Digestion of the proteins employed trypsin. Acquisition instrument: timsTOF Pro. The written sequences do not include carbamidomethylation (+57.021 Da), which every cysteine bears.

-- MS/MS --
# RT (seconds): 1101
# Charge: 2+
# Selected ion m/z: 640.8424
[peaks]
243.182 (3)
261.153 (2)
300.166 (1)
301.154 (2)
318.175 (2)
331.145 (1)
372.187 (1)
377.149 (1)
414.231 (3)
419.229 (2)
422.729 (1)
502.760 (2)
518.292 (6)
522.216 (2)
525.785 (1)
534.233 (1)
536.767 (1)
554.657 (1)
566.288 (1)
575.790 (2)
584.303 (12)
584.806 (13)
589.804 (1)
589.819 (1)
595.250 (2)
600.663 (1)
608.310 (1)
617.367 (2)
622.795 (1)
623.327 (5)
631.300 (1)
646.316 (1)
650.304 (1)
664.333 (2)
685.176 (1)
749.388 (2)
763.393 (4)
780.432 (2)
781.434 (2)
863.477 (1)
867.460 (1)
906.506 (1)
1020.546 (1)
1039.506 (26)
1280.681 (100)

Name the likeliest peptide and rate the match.
LKGDSYVVTGNK (99%)

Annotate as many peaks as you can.
261.153: y2
318.175: y3
419.229: y4
518.292: y5
617.367: y6
780.432: y7
867.460: y8
1039.506: y10
584.303: y11^2
414.231: b4
664.333: b6
763.393: b7
1020.546: b10
300.166: y3-H2O
301.154: y3-NH3
575.790: y11-NH3^2
646.316: b6-H2O
422.729: b8-H2O^2
1280.681: parent
372.187: internal VTGN
584.806: y11^2 isotope